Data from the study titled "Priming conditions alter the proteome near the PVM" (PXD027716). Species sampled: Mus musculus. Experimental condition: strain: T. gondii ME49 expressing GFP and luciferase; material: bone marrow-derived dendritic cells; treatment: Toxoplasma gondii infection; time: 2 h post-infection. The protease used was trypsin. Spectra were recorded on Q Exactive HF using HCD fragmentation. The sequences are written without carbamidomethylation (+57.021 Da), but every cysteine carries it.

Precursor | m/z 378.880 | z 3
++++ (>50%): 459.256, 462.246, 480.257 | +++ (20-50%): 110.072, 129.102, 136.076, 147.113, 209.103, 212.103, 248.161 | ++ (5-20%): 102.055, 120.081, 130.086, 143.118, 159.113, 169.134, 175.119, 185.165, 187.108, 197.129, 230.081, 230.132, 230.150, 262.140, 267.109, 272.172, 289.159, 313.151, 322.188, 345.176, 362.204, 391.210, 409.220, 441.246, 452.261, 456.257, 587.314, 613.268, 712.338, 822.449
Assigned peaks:
y1	147.113
y2	248.161
y3	362.204
y4	459.256
y4^2	230.132
b2	209.103
b3	322.188
b4	409.220
b5	480.257
b6^2	289.159
y1-H2O	129.102
y1-NH3	130.086
y2-H2O	230.150
y3-NH3	345.176
y4-H2O	441.246
b4-H2O	391.210
b5-H2O	462.246
a5	452.261
PV-CO internal	169.134
PV internal	197.129
PN internal	212.103
PNT internal	313.151
H immonium	110.072
Top hit: AHLSAPVPNTK (confident, 99%)
Formula: C50H83N15O15 | Theoretical neutral mass: 1133.6193 Da | Matched intensity: 77% | Bonds covered: 9 of 10 | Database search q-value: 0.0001 | Protein's organism: Mus musculus | Precursor neutral mass: 1133.618 Da | Order taken from the database: A1-H2